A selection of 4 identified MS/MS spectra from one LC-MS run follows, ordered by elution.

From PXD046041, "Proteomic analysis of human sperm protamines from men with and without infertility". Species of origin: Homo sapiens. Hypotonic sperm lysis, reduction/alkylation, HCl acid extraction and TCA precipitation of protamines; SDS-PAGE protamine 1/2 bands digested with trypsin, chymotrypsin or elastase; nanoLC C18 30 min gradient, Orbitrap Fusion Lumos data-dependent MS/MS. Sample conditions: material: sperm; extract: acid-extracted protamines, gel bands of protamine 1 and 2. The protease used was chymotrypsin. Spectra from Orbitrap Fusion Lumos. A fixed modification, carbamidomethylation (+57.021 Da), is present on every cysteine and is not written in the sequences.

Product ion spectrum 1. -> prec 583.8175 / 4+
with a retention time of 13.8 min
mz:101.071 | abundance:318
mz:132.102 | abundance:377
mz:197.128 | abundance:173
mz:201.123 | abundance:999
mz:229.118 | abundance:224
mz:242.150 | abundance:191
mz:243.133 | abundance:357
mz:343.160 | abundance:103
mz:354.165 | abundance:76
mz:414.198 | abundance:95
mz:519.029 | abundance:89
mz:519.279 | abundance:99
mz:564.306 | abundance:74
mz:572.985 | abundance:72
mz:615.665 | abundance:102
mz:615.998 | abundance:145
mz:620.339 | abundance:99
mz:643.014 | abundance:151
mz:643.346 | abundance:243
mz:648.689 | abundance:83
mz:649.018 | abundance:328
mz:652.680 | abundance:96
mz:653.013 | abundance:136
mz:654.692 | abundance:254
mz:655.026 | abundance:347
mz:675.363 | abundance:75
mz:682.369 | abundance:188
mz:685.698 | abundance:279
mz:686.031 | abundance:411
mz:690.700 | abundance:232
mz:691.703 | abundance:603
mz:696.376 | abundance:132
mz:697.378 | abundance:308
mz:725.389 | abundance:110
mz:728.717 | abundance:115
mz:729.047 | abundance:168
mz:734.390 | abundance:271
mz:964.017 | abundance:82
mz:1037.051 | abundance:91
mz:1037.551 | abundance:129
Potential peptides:
1. DLNALHKTTKSQRHLGGSQQL [highly likely, 90%]
Matched peaks:
- immonium Q, 101.071
- y(1), 132.102
- a(2), 201.123
- b(2), 229.118
- y(2)-H2O, 242.150
- y(2)-NH3, 243.133
- b(3), 343.160
- b(4), 414.198
- b(18)³⁺, 649.018
- b(19)³⁺, 691.703
- b(20)³⁺, 734.390
- b(18)-H2O²⁺, 964.017
- b(19)²⁺, 1037.051
- b(19)²⁺ 13C, 1037.551

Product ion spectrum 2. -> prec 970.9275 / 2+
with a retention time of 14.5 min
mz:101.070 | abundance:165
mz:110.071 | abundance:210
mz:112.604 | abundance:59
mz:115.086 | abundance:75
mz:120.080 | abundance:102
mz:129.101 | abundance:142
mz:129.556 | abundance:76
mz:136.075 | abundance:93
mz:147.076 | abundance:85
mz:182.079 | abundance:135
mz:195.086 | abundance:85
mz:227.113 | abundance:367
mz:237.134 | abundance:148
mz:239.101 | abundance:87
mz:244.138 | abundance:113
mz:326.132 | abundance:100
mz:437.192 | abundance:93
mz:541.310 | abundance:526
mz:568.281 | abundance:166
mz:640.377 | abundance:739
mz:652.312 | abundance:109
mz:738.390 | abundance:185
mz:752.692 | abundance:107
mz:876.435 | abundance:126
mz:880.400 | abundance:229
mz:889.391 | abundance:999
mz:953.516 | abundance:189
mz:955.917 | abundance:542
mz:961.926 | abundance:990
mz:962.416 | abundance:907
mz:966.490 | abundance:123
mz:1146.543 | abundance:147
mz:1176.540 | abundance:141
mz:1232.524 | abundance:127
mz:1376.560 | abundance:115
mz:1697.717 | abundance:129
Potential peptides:
1. SRFSSSGGGGGGGRFSSSSGY [highly likely, 90%]
Matched peaks:
- immonium F, 120.080
- immonium Y, 136.075
- y(1), 182.079
- b(2)-NH3, 227.113
- y(2), 239.101
- b(2), 244.138
- y(3), 326.132
- b(6), 652.312
- b(10), 880.400
- parent-H2O²⁺, 961.926
- parent-NH3²⁺, 962.416
- y(14), 1232.524
- y(16), 1376.560
- y(19), 1697.717

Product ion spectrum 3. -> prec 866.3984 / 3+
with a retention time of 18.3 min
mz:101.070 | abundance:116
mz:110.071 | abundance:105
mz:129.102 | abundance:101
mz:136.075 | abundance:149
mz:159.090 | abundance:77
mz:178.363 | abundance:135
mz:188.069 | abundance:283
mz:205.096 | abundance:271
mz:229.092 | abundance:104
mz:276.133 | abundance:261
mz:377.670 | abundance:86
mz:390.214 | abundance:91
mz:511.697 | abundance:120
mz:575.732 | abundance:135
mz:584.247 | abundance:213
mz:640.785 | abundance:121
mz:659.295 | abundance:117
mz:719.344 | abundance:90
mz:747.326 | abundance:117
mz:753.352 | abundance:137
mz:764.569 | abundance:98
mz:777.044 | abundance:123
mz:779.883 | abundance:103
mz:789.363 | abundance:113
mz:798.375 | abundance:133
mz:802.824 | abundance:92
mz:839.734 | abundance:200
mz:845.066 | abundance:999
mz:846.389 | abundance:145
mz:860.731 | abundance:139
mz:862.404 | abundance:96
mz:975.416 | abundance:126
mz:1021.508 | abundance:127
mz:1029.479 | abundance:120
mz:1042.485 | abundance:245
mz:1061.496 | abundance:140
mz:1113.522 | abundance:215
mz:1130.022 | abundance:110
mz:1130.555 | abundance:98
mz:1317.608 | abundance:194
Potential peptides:
1. NNM(ox)RSQYEQLAEQNRKDAEAW [highly likely, 90%]
Matched peaks:
- immonium Q, 101.070
- immonium Y, 136.075
- immonium W, 159.090
- y(1), 205.096
- b(2), 229.092
- y(2), 276.133
- b(8)-NH3²⁺, 511.697
- b(9)-NH3²⁺, 575.732
- b(9)²⁺, 584.247
- b(10)²⁺, 640.785
- y(6), 719.344
- b(6), 747.326
- y(13)²⁺, 779.883
- parent-CH4SO³⁺, 845.066
- b(7)-CH4SO, 846.389
- parent-NH3³⁺, 860.731
- b(17)²⁺, 1061.496
- y(11), 1317.608

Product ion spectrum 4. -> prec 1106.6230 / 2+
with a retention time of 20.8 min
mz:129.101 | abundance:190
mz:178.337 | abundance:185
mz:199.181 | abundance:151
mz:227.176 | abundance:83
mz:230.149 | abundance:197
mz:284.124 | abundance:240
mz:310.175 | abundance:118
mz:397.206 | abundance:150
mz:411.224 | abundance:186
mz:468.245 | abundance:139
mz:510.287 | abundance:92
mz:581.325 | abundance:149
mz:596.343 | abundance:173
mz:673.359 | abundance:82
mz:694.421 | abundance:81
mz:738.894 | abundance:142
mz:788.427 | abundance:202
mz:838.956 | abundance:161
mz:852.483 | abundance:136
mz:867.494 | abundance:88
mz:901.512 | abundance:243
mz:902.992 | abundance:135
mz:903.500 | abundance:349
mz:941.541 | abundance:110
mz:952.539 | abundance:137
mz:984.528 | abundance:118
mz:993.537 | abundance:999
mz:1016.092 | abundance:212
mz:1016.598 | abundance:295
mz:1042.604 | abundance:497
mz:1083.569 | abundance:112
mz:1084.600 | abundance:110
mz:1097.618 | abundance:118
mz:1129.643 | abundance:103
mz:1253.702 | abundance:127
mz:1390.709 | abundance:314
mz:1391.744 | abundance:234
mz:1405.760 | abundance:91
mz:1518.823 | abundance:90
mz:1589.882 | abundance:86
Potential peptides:
1. LLPGELAKHAVSEGTKAVTKY [almost certain, 99%]
Matched peaks:
- a(2), 199.181
- b(2), 227.176
- TK internal, 230.149
- PGE internal, 284.124
- y(2), 310.175
- LPGE internal, 397.206
- y(3), 411.224
- PGELA internal, 468.245
- b(5), 510.287
- y(5), 581.325
- PGELAK internal, 596.343
- b(7), 694.421
- y(8), 867.494
- b(18)²⁺, 901.512
- b(9)-H2O, 941.541
- y(19)-H2O²⁺, 984.528
- y(19)²⁺, 993.537
- b(20)²⁺, 1016.092
- b(20)²⁺ 13C, 1016.598
- y(10), 1083.569
- parent-H2O²⁺, 1097.618
- y(13), 1390.709
- y(14), 1518.823
- y(15), 1589.882